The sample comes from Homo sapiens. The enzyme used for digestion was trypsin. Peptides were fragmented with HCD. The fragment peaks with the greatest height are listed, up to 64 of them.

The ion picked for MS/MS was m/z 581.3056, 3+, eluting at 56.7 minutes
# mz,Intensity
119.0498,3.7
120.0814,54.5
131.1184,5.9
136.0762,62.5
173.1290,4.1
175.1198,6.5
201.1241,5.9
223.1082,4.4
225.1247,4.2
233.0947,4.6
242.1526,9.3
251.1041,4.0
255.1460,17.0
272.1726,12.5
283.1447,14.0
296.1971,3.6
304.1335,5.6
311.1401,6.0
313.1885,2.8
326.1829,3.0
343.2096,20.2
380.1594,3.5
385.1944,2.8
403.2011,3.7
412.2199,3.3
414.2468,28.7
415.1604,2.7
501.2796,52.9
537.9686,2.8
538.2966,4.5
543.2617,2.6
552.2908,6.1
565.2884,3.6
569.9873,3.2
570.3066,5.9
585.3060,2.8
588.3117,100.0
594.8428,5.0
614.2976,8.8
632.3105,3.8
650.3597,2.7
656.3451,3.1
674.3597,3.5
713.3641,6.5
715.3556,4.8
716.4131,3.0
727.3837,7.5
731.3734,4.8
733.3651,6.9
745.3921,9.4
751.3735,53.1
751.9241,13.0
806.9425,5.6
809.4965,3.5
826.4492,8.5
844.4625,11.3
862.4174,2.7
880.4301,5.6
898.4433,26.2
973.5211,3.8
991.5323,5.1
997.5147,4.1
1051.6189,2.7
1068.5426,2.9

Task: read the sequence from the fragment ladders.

Converting the precursor at m/z 581.3056 (3+) to neutral mass gives 1740.895 Da.

y-ion ladder, read starting at the C-terminus, from H2O plus a proton (19.018):
y1 175.1198: +156.1020 = R
y2 272.1726: +97.0528 = P
y3 343.2096: +71.0370 = A
y4 414.2468: +71.0372 = A
y5 501.2796: +87.0328 = S
y6 588.3117: +87.0321 = S
y7 751.3735: +163.0618 = Y
y8 898.4433: +147.0698 = F
y9 997.5147: +99.0714 = V
y10 1068.5426: +71.0279 = A
MH+ minus the last y ion: 673.36 = an unassigned stretch

The b-ion series, read from the N-terminus, with a start of 1.007 (one proton):
b2 201.1241: +200.1168 = perhaps L/I + S, or T + V (order unknown)
b ion 674.3597: +473.2356 = an unassigned stretch
b ion 745.3921: +71.0324 = A
b ion 844.4625: +99.0704 = V
b ion 991.5323: +147.0698 = F

That gives <gap 200.1168><gap 473.2356>AVFYSSAAPR; these steps do not settle the rest.

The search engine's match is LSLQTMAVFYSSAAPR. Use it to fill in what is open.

LS weighs 200.116, for the gap of 200.1168.
LQTM weighs 473.231, for the gap of 473.2356.
Peptide mass: 1740.887 Da (calculated).

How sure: 0.99
Fragment ions: imm. F 120.0814, imm. Y 136.0762, a2 173.1290, y1 175.1198, b2 201.1241, internal YS-CO 223.1082, internal TM 233.0947, internal LQ 242.1526, internal YS 251.1041, y2-NH3 255.1460, y2 272.1726, internal FY-CO 283.1447, b3-H2O 296.1971, internal TMA 304.1335, internal FY 311.1401, y3-NH3 326.1829, y3 343.2096, internal TMAV 403.2011, y4 414.2468, y5 501.2796, y6-H2O 570.3066, y6 588.3117, b6-H2O 656.3451, b6 674.3597, b7-H2O 727.3837, y7-H2O 733.3651, b7 745.3921, y7 751.3735, b8-H2O 826.4492, b8 844.4625, y8-H2O 880.4301, y8 898.4433, b9-H2O 973.5211, b9 991.5323, y9 997.5147, y10 1068.5426